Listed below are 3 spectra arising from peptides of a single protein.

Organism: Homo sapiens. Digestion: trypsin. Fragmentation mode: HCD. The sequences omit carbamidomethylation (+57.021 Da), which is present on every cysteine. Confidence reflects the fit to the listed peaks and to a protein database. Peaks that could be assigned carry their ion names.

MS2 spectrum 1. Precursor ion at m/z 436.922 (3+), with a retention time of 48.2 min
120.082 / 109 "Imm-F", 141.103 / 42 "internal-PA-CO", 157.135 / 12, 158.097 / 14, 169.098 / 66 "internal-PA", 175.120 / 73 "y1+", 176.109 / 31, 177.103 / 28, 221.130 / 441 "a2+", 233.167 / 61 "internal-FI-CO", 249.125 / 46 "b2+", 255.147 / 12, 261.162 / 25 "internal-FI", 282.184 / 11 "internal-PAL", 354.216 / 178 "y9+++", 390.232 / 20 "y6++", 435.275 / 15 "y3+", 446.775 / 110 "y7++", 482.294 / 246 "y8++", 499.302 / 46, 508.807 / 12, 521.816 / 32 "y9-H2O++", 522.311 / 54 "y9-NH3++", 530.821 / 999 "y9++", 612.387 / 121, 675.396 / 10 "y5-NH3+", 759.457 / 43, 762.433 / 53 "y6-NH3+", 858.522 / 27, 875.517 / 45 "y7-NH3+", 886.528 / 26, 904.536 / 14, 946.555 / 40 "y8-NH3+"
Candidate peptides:
1. TFPALSTRFIR | firm

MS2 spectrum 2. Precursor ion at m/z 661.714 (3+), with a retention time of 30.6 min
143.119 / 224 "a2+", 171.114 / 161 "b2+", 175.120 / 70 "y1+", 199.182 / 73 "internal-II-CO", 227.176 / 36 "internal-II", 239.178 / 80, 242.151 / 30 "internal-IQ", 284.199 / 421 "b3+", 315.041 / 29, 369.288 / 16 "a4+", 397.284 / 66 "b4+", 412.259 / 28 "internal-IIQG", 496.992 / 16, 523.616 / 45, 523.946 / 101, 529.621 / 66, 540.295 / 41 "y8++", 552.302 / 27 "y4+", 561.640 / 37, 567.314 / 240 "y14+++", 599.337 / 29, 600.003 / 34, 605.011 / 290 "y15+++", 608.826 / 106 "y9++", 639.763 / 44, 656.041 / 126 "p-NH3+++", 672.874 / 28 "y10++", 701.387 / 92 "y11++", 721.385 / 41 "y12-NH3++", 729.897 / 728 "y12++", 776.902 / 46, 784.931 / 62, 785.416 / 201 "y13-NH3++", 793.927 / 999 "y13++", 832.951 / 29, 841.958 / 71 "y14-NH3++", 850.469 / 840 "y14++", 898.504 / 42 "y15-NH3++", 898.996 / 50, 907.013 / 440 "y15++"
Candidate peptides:
1. GIIIQGGKHRENKVFMR | firm

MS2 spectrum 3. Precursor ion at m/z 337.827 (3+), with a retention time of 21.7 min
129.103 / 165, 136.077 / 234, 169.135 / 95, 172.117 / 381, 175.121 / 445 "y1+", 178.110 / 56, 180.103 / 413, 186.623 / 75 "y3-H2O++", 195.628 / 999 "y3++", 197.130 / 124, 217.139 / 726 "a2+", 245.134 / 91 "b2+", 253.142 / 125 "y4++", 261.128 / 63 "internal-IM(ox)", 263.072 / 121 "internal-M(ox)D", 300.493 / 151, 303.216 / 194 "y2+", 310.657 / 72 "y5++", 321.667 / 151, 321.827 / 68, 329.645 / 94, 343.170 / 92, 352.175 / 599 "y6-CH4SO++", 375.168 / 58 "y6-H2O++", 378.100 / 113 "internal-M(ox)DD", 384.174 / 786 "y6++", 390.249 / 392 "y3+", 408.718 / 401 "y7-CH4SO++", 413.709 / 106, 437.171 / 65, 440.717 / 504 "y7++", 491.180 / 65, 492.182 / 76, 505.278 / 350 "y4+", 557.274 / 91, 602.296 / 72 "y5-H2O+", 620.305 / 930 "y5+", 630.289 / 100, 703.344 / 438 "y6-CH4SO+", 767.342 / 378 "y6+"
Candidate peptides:
1. MIM(ox)DDSKR | firm

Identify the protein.
Neuropilin-1 (NRP1, O14786).

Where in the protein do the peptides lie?
GIIIQGGKHRENKVFMR (497-513), MIMDDSKR (528-535), TFPALSTRFIR (553-563).

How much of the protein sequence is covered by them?
Residues covered: 36; residues in the protein: 923; coverage: 4%.